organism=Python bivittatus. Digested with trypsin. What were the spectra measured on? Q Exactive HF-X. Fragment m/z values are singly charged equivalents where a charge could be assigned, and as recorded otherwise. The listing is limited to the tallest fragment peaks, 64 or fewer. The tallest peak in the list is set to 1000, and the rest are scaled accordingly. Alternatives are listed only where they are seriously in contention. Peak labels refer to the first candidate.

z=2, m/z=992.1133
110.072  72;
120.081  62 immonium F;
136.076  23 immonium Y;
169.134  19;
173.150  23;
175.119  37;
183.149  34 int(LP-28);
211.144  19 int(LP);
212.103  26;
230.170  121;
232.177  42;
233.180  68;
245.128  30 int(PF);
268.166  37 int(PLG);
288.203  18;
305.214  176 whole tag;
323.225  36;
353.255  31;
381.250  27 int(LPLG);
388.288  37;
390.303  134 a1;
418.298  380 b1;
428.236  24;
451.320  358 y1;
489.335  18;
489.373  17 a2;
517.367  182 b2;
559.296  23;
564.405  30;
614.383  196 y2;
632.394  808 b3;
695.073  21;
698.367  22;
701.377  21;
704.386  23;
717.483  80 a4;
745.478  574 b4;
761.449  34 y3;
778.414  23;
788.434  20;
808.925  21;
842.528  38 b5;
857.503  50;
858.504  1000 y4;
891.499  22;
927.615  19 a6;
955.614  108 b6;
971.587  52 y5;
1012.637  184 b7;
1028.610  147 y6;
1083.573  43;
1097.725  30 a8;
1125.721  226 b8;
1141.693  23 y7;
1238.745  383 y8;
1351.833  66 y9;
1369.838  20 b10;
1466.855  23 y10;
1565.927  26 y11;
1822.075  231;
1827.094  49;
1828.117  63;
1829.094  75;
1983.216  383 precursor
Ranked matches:
  (tmtpro)-LVDLPLGLPFYK(tmtpro): very high
Monoisotopic mass: 1982.2102 Da; Error: +0.9 ppm; Matched intensity: 82%; Bonds covered: 11 of 11; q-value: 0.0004; Protein match: E3 ubiquitin-protein ligase (TRIP12, A0A9F5MU19); Residues: 1790-1801; Organism: Python bivittatus; Observed mass: 1982.212 Da; Residues the ladder does not order: none